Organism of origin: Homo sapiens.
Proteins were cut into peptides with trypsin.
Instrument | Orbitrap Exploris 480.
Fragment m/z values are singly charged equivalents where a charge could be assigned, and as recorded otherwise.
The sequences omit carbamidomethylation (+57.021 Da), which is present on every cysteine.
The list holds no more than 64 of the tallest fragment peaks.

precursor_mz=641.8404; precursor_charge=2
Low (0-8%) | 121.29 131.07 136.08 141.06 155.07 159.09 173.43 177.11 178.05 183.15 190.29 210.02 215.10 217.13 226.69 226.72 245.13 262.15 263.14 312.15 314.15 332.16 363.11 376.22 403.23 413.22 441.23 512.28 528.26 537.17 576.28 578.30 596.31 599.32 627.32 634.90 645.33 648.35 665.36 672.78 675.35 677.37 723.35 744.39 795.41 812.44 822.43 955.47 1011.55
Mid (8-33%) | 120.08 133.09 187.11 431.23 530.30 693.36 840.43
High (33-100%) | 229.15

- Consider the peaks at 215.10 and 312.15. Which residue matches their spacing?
  The interval measures 97.05 and matches proline (P), residue mass 97.05.

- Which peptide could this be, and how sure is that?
  DVPFSVVYFPL (99%)

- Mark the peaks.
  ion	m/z
immonium F	120.08
immonium Y	136.08
a2	187.11
b2	215.10
PF-CO internal	217.13
y2	229.15
PF internal	245.13
VY internal	263.14
b3	312.15
PFS-H2O internal	314.15
PFS internal	332.16
y3	376.22
VPFS internal	431.23
PFSVV internal	530.30
b6-H2O	627.32
b6	645.33
PFSVVY internal	693.36
b7	744.39

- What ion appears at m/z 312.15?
  The peak at m/z 312.15 is the ion b3, which here means the first 3 residues (DVP), charge 1+.

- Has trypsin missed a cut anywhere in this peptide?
  Missed cleavages: none.